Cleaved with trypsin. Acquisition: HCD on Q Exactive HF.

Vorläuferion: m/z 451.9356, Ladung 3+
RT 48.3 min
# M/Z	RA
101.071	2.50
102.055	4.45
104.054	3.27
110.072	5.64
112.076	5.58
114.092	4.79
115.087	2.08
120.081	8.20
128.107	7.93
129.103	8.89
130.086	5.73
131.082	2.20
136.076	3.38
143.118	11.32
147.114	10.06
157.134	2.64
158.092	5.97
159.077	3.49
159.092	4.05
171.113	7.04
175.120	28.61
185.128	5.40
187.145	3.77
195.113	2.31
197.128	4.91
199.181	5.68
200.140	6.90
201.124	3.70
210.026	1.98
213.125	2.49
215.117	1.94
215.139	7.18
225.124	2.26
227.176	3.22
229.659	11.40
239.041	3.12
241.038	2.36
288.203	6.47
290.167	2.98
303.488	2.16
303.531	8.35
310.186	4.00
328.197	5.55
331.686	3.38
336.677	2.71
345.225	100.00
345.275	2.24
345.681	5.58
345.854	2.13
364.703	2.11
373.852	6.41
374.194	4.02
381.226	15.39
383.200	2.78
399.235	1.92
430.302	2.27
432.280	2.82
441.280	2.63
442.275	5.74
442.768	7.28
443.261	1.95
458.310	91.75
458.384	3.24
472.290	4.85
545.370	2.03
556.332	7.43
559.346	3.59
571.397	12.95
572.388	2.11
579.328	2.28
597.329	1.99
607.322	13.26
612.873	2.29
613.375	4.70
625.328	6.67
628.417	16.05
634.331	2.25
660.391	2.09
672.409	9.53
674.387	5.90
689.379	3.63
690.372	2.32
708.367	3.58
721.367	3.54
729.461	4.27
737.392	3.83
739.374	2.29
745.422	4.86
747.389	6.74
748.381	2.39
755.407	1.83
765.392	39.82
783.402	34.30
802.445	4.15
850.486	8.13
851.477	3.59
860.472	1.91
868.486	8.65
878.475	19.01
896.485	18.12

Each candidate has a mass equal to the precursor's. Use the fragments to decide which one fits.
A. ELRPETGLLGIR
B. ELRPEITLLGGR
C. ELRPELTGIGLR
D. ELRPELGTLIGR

Answer: A
The number of matched b and y ions is 14 for A, 6 for B, 11 for C and 11 for D.

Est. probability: 99%
Ions assigned:
175.120  y_1
288.203  y_2
345.225  y_3
458.310  y_4
229.659  y_4++
571.397  y_5
628.417  y_6
729.461  y_7
556.332  y_10++
612.873  y_11++
399.235  b_3
625.328  b_5
783.402  b_7
896.485  b_8
158.092  y_1-NH3
328.197  y_3-NH3
441.280  y_4-NH3
225.124  b_2-H2O
381.226  b_3-H2O
607.322  b_5-H2O
708.367  b_6-H2O
765.392  b_7-H2O
383.200  b_7-H2O++
878.475  b_8-H2O
102.055  a_1
215.139  a_2
755.407  a_7
868.486  a_8
131.082  int. TG-CO
143.118  int. GL-CO
159.077  int. TG
171.113  int. GL
199.181  int. LL-CO
227.176  int. LL